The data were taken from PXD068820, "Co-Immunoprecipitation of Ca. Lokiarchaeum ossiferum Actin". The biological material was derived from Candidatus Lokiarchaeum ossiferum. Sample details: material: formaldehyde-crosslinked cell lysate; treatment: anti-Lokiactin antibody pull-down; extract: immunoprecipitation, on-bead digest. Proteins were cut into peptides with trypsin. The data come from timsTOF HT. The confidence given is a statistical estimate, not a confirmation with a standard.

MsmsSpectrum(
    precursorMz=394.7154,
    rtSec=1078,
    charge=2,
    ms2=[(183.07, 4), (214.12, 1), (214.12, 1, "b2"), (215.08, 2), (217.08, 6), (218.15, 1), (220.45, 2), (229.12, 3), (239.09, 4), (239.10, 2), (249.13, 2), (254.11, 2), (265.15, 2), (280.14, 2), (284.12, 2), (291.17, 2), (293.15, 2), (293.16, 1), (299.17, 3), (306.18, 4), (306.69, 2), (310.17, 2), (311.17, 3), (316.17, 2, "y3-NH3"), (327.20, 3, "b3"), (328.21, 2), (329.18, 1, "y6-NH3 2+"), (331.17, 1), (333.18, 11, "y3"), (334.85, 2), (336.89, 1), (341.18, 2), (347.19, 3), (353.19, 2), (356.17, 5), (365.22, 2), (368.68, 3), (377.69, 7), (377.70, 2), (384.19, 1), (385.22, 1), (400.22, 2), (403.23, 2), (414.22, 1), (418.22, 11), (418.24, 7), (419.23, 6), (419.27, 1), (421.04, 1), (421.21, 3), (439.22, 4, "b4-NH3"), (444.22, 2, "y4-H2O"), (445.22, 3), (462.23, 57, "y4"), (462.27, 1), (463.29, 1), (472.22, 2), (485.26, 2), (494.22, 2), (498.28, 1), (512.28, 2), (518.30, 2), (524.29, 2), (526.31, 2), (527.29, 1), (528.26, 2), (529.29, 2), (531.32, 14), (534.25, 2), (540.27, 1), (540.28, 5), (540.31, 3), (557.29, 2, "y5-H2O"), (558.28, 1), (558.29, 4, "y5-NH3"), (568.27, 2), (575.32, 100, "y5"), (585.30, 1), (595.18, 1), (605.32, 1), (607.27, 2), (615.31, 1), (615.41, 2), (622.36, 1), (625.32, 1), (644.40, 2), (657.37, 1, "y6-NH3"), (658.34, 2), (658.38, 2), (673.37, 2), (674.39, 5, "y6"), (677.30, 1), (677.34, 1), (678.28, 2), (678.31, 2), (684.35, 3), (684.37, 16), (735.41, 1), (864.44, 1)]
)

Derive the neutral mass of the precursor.
787.416 Da [(m/z − 1.00728) × 2].

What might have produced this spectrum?
NVIESAR
Assignment confidence: 90%
Also possible: -

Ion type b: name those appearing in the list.
b2 and b3.

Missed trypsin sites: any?
None present.

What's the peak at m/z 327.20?
m/z 327.20 corresponds to b3, i.e. the first 3 residues (NVI), charge 1+.

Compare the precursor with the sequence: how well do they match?
With a calculated m/z of 394.7167, the error comes to -3.3 ppm.